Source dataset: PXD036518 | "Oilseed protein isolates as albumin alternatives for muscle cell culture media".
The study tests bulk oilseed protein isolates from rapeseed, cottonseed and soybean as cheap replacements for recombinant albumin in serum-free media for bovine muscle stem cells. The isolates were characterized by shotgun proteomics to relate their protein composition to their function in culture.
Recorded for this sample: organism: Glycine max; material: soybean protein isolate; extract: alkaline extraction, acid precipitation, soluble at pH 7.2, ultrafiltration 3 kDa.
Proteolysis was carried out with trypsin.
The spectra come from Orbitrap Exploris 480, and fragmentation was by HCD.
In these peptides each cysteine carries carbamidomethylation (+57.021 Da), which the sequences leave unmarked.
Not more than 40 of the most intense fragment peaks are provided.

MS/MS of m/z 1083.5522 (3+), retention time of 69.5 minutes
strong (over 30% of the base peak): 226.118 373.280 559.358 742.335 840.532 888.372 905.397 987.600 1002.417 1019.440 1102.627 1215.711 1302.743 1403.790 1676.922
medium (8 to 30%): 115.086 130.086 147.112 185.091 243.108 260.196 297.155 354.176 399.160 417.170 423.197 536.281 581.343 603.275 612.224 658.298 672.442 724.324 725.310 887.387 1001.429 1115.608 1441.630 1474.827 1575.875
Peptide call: QNSSPDIYNPQAGSITTATSLDFPALWLLK
Confidence: high
Chemical formula: C147H226N36O47; Precursor mass error: -1.6 ppm; Intensity explained: 95%; Bond coverage: 19 of 29; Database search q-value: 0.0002; From protein: Glycinin G2 (GY2, P04405); Residues: 317-346; Measured neutral mass: 3247.635 Da; Specificity: one end was not made by the enzyme
Peak annotations:
  130.086 y1-NH3
  147.112 y1
  185.091 internal-SP
  226.118 internal-PQ
  243.108 b2
  260.196 y2
  297.155 internal-PQA
  354.176 internal-PQAG
  373.280 y3
  399.160 b4-H2O
  417.170 b4
  559.358 y4
  581.343 internal-PALWL
  603.275 internal-PDIYN
  612.224 b6-NH3
  672.442 y5
  724.324 b7-H2O
  725.310 b7-NH3
  742.335 b7
  840.532 y7
  887.387 b8-H2O
  888.372 b8-NH3
  905.397 b8
  987.600 y8
  1001.429 b9-H2O
  1002.417 b9-NH3
  1019.440 b9
  1102.627 y9
  1115.608 y21^2
  1215.711 y10
  1302.743 y11
  1403.790 y12
  1441.630 b14-H2O
  1474.827 y13
  1575.875 y14
  1676.922 y15